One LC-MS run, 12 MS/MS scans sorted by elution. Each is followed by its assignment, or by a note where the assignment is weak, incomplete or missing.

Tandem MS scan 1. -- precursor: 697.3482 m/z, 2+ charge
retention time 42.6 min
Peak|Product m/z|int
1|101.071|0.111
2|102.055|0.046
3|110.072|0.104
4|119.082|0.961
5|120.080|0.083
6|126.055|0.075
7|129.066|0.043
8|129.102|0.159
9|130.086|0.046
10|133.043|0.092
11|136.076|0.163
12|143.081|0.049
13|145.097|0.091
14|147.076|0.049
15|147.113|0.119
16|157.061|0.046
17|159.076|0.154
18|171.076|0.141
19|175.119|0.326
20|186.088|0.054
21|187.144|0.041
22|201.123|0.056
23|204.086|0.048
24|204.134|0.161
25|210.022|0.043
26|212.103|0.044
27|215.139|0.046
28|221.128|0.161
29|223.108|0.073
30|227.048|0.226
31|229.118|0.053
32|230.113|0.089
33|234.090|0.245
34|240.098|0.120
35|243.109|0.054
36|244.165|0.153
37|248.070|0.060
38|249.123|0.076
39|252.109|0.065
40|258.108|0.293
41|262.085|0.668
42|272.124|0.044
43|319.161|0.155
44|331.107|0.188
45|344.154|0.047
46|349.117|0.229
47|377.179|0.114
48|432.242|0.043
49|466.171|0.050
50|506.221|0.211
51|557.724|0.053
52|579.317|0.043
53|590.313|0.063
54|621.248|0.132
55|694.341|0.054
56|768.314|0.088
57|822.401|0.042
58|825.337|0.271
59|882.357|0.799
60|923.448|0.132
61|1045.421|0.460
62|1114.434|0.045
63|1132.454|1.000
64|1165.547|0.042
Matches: no peptide assigned

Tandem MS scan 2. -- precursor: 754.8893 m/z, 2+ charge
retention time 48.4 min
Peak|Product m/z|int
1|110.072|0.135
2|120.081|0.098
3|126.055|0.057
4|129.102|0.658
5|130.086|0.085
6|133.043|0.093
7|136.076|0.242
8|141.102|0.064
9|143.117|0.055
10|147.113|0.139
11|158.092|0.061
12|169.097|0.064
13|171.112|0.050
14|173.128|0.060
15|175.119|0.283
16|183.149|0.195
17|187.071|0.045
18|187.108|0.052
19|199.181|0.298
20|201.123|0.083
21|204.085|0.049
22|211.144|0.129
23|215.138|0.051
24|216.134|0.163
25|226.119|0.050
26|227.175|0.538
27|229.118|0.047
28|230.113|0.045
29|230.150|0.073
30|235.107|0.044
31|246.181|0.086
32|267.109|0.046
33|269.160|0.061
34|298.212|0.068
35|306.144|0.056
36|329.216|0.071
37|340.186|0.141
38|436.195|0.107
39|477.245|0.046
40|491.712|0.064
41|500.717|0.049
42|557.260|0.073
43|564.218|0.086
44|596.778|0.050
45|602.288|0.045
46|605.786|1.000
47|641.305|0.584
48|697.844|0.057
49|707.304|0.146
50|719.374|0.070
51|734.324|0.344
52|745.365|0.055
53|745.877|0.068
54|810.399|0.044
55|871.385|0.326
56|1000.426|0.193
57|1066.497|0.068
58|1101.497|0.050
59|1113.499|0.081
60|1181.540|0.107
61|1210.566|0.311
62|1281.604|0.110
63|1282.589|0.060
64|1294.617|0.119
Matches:
- LLAPIEHGIC[Carbamidomethyl]NDR via the M+1 peak - 0.99
Fragment ions: 175.119 y1; 564.218 y4; 734.324 y6; 871.385 y7; 436.195 y7^2+; 1000.426 y8; 500.717 y8^2+; 1113.499 y9; 557.260 y9^2+; 1210.566 y10; 605.786 y10^2+; 1281.604 y11; 641.305 y11^2+; 697.844 y12^2+; 227.175 b2; 298.212 b3; 158.092 y1-NH3; 491.712 y8-H2O^2+; 596.778 y10-H2O^2+; 199.181 a2; 745.877 parent-NH3^2+; 141.102 int. AP-CO; 143.117 int. GI-CO; 169.097 int. AP; 171.112 int. GI; 183.149 int. PI-CO; 211.144 int. PI; 267.109 int. EH; 340.186 int. PIE; 477.245 int. PIEH; 110.072 Imm-H; 133.043 Imm-C(cam)

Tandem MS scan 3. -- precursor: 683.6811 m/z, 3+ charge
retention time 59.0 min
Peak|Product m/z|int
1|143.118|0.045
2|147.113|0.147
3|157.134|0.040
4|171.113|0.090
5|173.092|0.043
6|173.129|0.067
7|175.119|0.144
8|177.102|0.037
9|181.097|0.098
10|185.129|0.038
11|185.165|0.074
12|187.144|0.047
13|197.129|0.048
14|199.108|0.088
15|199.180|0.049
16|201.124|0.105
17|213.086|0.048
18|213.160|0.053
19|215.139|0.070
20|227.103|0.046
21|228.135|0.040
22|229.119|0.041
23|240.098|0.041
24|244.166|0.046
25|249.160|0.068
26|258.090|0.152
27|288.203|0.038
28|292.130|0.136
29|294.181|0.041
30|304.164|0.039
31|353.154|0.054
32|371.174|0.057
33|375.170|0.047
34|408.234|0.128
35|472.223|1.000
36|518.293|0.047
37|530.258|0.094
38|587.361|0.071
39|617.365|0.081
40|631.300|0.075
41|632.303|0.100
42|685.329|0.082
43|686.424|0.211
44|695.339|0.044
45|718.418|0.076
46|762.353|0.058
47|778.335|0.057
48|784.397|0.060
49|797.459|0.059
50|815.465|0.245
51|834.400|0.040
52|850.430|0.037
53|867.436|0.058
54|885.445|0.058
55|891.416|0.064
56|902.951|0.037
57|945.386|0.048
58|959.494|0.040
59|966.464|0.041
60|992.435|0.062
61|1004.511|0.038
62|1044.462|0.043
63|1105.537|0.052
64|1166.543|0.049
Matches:
- IVDH[Carbamidomethyl]YVTYGEPTVETIR - 0.40
- [Carbamidomethyl]-IVDHYVTYGEPTVETIR - 0.15
- IVD[Carbamidomethyl]HYVTYGEPTVETIR - 0.15
Fragment ions for the leading candidate: 175.119 y1; 288.203 y2; 518.293 y4; 617.365 y5; 718.418 y6; 815.465 y7; 408.234 y7^2+; 213.160 b2; 685.329 b5; 784.397 b6; 885.445 b7; 1105.537 b9; 797.459 y7-H2O; 867.436 b7-H2O; 185.165 a2

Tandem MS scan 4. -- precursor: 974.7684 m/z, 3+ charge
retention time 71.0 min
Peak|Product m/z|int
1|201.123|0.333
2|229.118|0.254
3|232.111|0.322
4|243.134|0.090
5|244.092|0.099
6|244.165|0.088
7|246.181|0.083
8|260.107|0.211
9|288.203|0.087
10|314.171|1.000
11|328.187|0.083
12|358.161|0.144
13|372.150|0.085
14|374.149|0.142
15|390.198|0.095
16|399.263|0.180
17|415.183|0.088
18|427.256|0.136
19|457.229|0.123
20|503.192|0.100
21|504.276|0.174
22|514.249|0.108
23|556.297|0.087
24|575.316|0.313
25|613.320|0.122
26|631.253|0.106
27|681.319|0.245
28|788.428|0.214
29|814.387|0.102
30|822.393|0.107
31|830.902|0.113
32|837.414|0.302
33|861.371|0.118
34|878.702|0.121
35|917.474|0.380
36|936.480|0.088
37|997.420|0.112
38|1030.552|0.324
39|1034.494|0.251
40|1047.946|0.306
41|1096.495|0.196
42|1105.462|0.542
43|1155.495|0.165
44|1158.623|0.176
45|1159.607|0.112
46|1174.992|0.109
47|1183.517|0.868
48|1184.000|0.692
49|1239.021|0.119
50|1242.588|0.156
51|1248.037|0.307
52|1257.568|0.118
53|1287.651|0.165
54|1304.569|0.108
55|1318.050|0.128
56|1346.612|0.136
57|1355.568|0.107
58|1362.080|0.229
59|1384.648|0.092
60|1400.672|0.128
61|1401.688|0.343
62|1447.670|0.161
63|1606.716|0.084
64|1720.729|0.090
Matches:
- VVDIEGVDTC[Carbamidomethyl]LC[Carbamidomethyl]C[Carbamidomethyl]GTHAGNTGEC[Carbamidomethyl]GLVK via the M+1 peak - 0.99
Fragment ions: 246.181 y2; 1034.494 y10; 1242.588 y12; 1400.672 y14; 1720.729 y16; 997.420 y18^2+; 1047.946 y19^2+; 1105.462 y20^2+; 1183.517 y22^2+; 1248.037 y23^2+; 1304.569 y24^2+; 1362.080 y25^2+; 314.171 b3; 427.256 b4; 556.297 b5; 613.320 b6; 399.263 y4-NH3; 1174.992 y22-NH3^2+; 1239.021 y23-H2O^2+; 328.187 int. VDI; 358.161 int. DIE; 415.183 int. DIEG; 457.229 int. VDIE

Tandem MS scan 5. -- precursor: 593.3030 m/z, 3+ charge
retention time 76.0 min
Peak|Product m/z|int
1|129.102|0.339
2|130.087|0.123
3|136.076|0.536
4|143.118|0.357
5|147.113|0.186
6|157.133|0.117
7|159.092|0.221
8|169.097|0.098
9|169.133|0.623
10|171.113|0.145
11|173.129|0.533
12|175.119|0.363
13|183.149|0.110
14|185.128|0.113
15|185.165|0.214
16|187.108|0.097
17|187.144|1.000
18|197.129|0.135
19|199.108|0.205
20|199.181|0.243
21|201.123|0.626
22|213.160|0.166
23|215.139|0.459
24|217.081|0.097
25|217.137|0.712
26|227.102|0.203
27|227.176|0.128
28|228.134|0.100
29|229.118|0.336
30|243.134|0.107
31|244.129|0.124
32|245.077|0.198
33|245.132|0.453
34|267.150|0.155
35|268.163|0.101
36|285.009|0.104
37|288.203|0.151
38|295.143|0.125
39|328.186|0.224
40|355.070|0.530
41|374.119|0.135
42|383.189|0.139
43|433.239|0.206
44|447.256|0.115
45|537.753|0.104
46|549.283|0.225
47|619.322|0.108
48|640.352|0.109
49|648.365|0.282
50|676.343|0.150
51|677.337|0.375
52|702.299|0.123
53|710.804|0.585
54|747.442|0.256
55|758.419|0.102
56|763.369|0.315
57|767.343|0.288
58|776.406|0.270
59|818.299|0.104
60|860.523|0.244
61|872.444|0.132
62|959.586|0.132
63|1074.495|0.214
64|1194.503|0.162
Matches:
- TVTPVADMSVVQTIC[Carbamidomethyl]R via the M+1 peak - 0.70
Fragment ions: 175.119 y1; 549.283 y4; 677.337 y5; 776.406 y6; 201.123 b2; 173.129 a2

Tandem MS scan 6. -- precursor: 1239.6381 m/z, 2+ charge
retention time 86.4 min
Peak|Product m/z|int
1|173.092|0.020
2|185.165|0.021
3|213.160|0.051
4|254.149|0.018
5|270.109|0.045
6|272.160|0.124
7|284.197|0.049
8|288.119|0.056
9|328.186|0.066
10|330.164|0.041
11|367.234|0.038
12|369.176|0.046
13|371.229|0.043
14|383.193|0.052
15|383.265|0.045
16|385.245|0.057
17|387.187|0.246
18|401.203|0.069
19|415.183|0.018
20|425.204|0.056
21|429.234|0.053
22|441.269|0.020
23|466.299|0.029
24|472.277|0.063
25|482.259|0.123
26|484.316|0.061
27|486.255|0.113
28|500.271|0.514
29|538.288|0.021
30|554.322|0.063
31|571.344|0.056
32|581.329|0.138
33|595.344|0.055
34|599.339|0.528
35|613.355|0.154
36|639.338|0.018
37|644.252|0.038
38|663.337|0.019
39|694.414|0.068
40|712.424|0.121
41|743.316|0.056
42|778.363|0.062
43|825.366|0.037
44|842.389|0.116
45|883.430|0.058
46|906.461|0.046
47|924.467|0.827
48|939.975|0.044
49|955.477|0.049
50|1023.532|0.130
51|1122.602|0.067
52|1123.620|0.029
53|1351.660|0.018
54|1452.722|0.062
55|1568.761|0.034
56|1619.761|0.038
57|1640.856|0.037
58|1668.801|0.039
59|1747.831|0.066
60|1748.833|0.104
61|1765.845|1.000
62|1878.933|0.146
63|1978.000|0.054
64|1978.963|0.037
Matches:
- VLDTAVIPTDTNDVVPTSTLYDK via the M+1 peak - 0.99
Fragment ions: 425.204 y3; 538.288 y4; 639.338 y5; 924.467 y8; 1023.532 y9; 1122.602 y10; 1452.722 y13; 1668.801 y15; 1765.845 y16; 883.430 y16^2+; 1878.933 y17; 939.975 y17^2+; 1978.000 y18; 213.160 b2; 328.186 b3; 429.234 b4; 500.271 b5; 599.339 b6; 712.424 b7; 906.461 y8-H2O; 1747.831 y16-H2O; 1748.833 y16-NH3; 482.259 b5-H2O; 581.329 b6-H2O; 694.414 b7-H2O; 185.165 a2; 472.277 a5; 571.344 a6; 173.092 int. TA; 254.149 int. TAV-H2O; 270.109 int. DTA-H2O; 272.160 int. TAV; 284.197 int. AVI; 288.119 int. DTA; 330.164 int. LDT; 385.245 int. TAVI; 387.187 int. DTAV; 401.203 int. LDTA; 415.183 int. PTDT; 644.252 int. PTDTND; 663.337 int. PTSTLY

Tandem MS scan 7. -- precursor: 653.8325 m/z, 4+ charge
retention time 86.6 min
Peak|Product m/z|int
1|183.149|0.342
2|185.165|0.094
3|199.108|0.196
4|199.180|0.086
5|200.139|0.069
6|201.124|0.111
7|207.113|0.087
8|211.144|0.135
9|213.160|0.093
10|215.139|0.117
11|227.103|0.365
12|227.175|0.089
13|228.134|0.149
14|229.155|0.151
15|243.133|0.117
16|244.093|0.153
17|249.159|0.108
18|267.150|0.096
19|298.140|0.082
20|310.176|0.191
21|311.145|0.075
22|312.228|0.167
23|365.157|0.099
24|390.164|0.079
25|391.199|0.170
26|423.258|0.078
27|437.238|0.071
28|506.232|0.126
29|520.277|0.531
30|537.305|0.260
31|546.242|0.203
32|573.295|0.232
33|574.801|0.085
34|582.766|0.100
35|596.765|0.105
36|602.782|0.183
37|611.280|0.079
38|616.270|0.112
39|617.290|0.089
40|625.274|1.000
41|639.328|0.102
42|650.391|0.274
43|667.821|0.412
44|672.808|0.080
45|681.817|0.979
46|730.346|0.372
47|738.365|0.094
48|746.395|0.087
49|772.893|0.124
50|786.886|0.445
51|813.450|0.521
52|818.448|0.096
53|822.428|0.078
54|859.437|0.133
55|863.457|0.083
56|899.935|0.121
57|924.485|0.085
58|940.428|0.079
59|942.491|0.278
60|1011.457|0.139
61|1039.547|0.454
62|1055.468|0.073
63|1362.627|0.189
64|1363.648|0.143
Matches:
- SALSEHLSDDHGIPLPEYINLYK via the M+1 peak - 0.99
Fragment ions: 310.176 y2; 423.258 y3; 537.305 y4; 650.391 y5; 813.450 y6; 942.491 y7; 1039.547 y8; 520.277 y8^2+; 940.428 b9; 1055.468 b10; 596.765 b11^2+; 625.274 b12^2+; 1362.627 b13; 681.817 b13^2+; 730.346 b14^2+; 786.886 b15^2+; 899.935 b17^2+; 924.485 y7-H2O; 616.270 b12-H2O^2+; 672.808 b13-H2O^2+; 183.149 int. IP-CO; 199.108 int. PE-CO; 200.139 int. IN-CO; 201.124 int. LS; 211.144 int. IP; 227.103 int. PE; 228.134 int. IN; 390.164 int. PEY; 391.199 int. YIN; 437.238 int. PLPE; 617.290 int. PEYIN

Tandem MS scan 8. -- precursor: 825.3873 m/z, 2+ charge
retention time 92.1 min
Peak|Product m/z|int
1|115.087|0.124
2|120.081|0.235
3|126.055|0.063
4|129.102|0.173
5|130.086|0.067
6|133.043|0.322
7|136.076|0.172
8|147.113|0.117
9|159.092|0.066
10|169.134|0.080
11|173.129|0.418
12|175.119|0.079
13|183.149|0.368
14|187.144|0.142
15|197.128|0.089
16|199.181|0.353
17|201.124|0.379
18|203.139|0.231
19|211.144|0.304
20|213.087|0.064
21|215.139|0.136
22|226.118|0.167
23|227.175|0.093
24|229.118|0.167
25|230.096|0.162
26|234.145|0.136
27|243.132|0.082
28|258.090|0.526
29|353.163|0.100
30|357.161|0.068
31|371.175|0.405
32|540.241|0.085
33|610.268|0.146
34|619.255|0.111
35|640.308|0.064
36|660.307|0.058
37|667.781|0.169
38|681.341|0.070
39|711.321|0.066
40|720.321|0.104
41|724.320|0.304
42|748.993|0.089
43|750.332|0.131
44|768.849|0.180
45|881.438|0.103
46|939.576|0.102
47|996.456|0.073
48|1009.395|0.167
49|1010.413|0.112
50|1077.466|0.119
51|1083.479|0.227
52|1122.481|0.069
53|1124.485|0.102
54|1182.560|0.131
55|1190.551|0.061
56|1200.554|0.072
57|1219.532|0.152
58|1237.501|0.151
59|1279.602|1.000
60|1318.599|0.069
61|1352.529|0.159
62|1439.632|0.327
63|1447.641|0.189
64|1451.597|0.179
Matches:
- LPC[Carbamidomethyl]PVSDAEVEVELA, carrying a sodium ion in place of a proton (+21.982 Da) at an undetermined site - 0.90
Fragment ions: 203.139 y2; 996.456 y9; 1083.479 y10; 1182.560 y11; 1279.602 y12; 1439.632 y13; 211.144 b2; 371.175 b3; 1219.532 b11; 1318.599 b12; 1447.641 b13; 353.163 b3-H2O; 183.149 a2; 357.161 int. C[Carbamidomethyl]PV; 133.043 Imm-C(cam)

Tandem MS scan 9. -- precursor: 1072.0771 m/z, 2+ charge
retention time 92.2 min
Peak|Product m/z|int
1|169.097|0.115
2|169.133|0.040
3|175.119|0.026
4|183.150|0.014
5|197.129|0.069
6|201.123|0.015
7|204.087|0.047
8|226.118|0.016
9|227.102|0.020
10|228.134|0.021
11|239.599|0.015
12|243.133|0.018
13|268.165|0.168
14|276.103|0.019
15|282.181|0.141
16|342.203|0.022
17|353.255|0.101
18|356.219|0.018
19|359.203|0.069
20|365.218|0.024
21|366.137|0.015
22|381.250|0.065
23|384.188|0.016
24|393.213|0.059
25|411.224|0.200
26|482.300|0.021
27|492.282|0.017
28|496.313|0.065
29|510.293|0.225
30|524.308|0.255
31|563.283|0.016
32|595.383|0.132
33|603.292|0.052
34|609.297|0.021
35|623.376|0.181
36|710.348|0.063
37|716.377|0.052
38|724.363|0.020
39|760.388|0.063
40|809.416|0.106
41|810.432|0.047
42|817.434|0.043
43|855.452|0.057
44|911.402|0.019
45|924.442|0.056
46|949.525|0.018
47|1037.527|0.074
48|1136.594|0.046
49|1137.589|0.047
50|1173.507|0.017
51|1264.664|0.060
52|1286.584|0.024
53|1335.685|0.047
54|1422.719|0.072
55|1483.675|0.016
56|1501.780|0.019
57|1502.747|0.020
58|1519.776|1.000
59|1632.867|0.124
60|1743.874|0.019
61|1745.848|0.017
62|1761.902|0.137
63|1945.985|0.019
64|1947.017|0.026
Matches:
- VPAIELPSAQVIDVTSYPSR via the M+1 peak - 0.99
Fragment ions: 175.119 y1; 359.203 y3; 609.297 y5; 710.348 y6; 809.416 y7; 924.442 y8; 1037.527 y9; 1136.594 y10; 1264.664 y11; 1335.685 y12; 1422.719 y13; 1519.776 y14; 760.388 y14^2+; 1632.867 y15; 1761.902 y16; 197.129 b2; 268.165 b3; 381.250 b4; 510.293 b5; 623.376 b6; 1502.747 y14-NH3; 492.282 b5-H2O; 169.133 a2; 353.255 a4; 482.300 a5; 595.383 a6; 169.097 int. PA; 201.123 int. VT; 228.134 int. QV; 243.133 int. IE; 282.181 int. PAI; 356.219 int. IEL; 384.188 int. PSAQ; 411.224 int. PAIE; 524.308 int. PAIEL; 1137.589 y10 iso1

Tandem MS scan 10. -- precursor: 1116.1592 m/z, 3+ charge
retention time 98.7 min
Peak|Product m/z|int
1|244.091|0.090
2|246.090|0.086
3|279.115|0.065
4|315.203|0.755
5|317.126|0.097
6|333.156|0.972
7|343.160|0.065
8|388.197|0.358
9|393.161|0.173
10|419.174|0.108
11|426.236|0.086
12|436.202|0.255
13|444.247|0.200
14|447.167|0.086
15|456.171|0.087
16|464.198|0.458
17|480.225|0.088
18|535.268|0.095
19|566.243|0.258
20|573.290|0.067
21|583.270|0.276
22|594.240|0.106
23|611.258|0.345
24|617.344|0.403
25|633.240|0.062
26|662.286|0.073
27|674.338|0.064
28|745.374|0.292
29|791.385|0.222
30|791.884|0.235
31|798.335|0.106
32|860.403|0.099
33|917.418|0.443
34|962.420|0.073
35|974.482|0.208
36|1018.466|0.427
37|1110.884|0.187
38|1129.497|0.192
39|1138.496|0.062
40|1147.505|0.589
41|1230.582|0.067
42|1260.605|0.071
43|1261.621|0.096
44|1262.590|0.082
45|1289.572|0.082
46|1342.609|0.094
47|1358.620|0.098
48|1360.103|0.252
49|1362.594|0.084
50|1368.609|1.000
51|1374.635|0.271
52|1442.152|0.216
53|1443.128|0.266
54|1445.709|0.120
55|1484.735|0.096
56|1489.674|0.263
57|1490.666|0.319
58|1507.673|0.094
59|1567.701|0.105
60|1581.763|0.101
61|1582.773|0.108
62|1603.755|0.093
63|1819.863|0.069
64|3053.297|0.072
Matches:
- FANMFPDQDVNEVTNLDNLETGDATEEPAK with a sodium ion in place of a proton (+21.982 Da) (unlocalised) - 0.90
Fragment ions: 315.203 y3; 444.247 y4; 573.290 y5; 674.338 y6; 745.374 y7; 860.403 y8; 917.418 y9; 1018.466 y10; 1147.505 y11; 1260.605 y12; 1374.635 y13; 1489.674 y14; 1262.590 y23^2+; 1368.609 y25^2+; 1442.152 y26^2+; 1507.673 y27^2+; 333.156 b3; 464.198 b4; 611.258 b5; 426.236 y4-H2O; 1129.497 y11-H2O; 1360.103 y25-NH3^2+; 447.167 b4-NH3; 594.240 b5-NH3; 436.202 a4; 583.270 a5; 244.091 int. DQ; 246.090 int. NM; 279.115 int. MF; 343.160 int. VNE; 393.161 int. NMF; 1490.666 y14 iso1

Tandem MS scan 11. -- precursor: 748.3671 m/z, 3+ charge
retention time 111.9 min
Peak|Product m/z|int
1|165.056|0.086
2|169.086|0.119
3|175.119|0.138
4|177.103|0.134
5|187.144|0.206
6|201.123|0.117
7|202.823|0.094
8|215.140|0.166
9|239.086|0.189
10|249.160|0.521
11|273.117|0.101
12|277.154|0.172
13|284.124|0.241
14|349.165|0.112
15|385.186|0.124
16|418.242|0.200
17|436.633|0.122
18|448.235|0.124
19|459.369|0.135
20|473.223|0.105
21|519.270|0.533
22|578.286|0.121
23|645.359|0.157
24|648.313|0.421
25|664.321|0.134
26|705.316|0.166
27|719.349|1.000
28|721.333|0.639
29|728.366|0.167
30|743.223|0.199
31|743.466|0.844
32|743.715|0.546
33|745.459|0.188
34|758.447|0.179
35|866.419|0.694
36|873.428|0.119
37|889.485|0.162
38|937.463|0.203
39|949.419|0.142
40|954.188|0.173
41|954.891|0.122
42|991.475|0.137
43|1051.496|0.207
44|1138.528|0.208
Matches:
- YLTEAVGEQLSNAFAEAIC[Carbamidomethyl]R via the M+1 peak - 0.99
Fragment ions: 175.119 y1; 448.235 y3; 519.270 y4; 648.313 y5; 719.349 y6; 866.419 y7; 937.463 y8; 1051.496 y9; 1138.528 y10; 277.154 b2; 578.286 b5; 991.475 b9; 249.160 a2; 187.144 int. LT-CO; 201.123 int. LS; 215.140 int. LT; 273.117 int. SNA

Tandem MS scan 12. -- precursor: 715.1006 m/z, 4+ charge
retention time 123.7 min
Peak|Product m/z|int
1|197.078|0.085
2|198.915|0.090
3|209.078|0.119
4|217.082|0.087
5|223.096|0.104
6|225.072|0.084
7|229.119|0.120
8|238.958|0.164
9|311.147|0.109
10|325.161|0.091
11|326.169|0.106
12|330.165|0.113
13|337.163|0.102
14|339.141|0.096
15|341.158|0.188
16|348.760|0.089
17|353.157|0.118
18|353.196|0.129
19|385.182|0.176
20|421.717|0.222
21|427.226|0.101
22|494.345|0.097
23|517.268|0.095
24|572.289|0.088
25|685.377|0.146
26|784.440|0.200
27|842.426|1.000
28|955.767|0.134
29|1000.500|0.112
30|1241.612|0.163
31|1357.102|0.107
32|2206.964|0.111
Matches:
- TDILELVVC[Carbamidomethyl]AAGC[Carbamidomethyl]AAAGPSSAPLDADSPK via the M+1 peak - 0.90
Fragment ions: 517.268 y5; 842.426 y8; 421.717 y8^2+; 1000.500 y10; 1241.612 y13; 217.082 b2; 330.165 b3; 572.289 b5; 685.377 b6; 784.440 b7; 229.119 int. DI; 326.169 int. PLD

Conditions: Sample: Giardia lamblia ATCC 50803. Sample conditions: material: trophozoite cells; medium: TYI-S-33; strain: WB-C6; genotype: parental, metronidazole sensitive. Digestion: trypsin. Fragment spectra were generated by HCD and measured on Q Exactive Plus.